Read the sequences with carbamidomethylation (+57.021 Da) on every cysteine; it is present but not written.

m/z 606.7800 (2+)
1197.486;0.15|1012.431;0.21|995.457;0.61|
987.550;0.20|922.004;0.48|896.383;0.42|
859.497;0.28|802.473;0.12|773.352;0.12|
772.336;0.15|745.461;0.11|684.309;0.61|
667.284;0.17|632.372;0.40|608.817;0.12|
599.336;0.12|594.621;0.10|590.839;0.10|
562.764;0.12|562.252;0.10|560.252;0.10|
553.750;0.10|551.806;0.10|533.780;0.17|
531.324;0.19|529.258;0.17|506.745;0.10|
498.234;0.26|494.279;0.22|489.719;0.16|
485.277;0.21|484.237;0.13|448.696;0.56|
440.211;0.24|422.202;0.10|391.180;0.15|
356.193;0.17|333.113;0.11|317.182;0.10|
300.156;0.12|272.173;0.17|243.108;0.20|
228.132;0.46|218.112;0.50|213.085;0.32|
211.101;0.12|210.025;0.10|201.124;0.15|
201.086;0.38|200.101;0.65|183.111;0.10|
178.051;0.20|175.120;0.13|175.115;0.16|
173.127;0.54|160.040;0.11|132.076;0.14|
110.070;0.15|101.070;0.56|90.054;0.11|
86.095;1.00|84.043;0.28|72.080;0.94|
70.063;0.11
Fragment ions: 90.054: y1 +A, 218.112: y2 +Q, 317.182: y3 +V, 529.258: y5 +PD, 684.309: b6, 391.180: b7^2 +P, 896.383: b8 +D, 448.696: b8^2, 995.457: b9 +V, 498.234: b9^2, 562.252: b10^2 +Q, 200.101: y2-H2O, 201.086: y2-NH3, 300.156: y3-NH3, 773.352: y7-NH3, 667.284: b6-NH3, 489.719: b9-NH3^2, 553.750: b10-NH3^2, 213.085: internal PD, 228.132: internal VQ, 440.211: internal PDVQ, 70.063: imm. P, 72.080: imm. V, 84.043: imm. Q-NH3, 86.095: imm. L/I, 101.070: imm. Q, 110.070: imm. H
Assignment: LGHDFNPDVQA
Estimated probability: 98%
Could also be: none
Mods: none
Molecular formula: C53H77N15O18
Calculated monoisotopic mass: 1211.5571 Da
Mass error: -9.6 ppm
Intensity explained: 59%
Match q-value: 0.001
Peptide ends: one end was not made by the enzyme

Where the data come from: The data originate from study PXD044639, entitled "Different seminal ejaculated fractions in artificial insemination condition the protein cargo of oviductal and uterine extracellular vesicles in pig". The sample derives from Sus scrofa domesticus. Experimental condition: strain: Large White x Landrace crossbred sows; time: day 6 after onset of estrus or insemination; method: Agilent 6550 Q-TOF, reversed-phase C18, positive ESI, auto MS/MS. Digestion: trypsin. Fragment ions were generated by CID.